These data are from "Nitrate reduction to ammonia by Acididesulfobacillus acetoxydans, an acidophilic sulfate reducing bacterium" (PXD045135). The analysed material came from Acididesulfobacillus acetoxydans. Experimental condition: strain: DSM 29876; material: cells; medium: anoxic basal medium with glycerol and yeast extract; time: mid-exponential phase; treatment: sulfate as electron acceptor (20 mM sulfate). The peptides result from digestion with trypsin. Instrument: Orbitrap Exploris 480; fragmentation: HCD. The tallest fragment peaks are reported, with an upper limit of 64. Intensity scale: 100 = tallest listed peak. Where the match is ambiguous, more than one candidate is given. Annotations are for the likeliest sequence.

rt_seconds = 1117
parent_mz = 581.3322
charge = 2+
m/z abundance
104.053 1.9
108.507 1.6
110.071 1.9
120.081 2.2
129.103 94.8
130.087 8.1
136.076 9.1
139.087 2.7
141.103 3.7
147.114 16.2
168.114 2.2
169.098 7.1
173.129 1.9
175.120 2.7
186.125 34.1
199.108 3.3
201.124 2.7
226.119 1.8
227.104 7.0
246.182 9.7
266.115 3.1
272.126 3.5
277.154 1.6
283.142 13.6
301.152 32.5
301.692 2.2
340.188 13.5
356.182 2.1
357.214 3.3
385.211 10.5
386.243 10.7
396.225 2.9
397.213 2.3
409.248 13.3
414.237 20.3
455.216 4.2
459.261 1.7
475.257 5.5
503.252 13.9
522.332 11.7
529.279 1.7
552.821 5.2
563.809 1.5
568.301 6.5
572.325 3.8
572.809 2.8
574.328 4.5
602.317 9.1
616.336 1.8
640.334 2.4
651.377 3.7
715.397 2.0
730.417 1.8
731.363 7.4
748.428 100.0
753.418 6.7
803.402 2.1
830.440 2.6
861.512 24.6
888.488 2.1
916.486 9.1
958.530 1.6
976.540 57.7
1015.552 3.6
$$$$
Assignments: 147.11: y1; 246.18: y2; 409.25: y3; 522.33: y4; 651.38: y5; 748.43: y6; 861.51: y7; 976.54: y8; 552.82: y9(2+); 186.13: b2; 301.15: b3; 414.24: b4; 640.33: b6; 753.42: b7; 916.49: b8; 1015.55: b9; 129.10: y1-H2O; 130.09: y1-NH3; 730.42: y6-H2O; 958.53: y8-H2O; 168.11: b2-H2O; 169.10: b2-NH3; 283.14: b3-H2O; 396.23: b4-H2O; 397.21: b4-NH3; 386.24: a4; 888.49: a8; 572.33: p-H2O(2+); 199.11: int. PE-CO; 227.10: int. PE; 277.15: int. LY; 340.19: int. LPE; 357.21: int. KDL; 455.22: int. DLPE; 503.25: int. PELY; 136.08: Imm-Y
Call: GKDLPELYVK [99%]
Mods: none | Molecular formula: C54H88N12O16 | Share of listed intensity explained: 86% | From protein: CRISPR-associated protein TM1802 (DEACI_0127, A0A8S0Y048) | Protein positions: 611-620